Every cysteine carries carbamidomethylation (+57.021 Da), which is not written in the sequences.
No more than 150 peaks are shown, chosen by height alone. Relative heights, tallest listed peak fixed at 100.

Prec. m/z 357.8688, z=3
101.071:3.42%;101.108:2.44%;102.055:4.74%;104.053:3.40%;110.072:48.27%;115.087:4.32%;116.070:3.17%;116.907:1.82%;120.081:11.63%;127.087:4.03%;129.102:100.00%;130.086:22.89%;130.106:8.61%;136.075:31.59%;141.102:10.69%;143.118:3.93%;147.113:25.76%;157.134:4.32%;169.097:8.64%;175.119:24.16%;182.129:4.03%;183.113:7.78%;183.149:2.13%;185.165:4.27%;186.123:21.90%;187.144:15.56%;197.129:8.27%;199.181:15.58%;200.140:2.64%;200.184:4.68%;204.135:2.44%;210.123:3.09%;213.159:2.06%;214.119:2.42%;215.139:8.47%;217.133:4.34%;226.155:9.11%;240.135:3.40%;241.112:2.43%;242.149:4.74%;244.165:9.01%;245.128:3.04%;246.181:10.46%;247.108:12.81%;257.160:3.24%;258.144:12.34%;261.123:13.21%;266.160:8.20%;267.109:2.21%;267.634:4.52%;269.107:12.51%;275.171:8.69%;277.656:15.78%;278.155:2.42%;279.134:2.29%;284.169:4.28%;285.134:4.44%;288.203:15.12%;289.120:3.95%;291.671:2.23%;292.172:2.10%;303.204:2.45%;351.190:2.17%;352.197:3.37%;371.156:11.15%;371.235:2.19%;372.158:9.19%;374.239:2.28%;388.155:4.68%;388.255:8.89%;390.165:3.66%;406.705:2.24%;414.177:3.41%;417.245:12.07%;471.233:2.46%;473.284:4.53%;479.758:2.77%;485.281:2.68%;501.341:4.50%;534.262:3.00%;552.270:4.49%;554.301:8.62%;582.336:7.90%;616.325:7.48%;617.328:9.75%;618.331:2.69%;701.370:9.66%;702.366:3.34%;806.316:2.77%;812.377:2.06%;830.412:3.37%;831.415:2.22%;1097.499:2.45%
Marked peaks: 175.119 y1 +R, 288.203 y2 +L, 417.245 y3 +E, 554.301 y4 +H, 277.656 y4++, 701.370 y5 +F, 351.190 y5++, 830.412 y6 +E, 479.758 y7++ +K, 406.705 y6-H2O++, 352.197 precursor-NH3+++, 414.177 internal EFH, 101.108 immonium K, 102.055 immonium E, 110.072 immonium H, 120.081 immonium F, 278.155 y4++ M+1, 831.415 y6 M+1
Rank 1: LKEFHELR (prob. 99%)
Mods: none
Calculated monoisotopic mass: 1070.5873 Da
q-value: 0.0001
Protein: GYF domain-containing protein (NCU09657, Q7S266)
Location: 990-997
Protein's organism: Neurospora crassa
Measured neutral mass: 1070.585 Da
Residues the ladder does not order: none

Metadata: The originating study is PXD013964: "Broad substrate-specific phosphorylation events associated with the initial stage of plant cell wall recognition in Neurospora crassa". Taxonomy: Neurospora crassa. Cleavage enzyme: trypsin. Acquired on Q Exactive.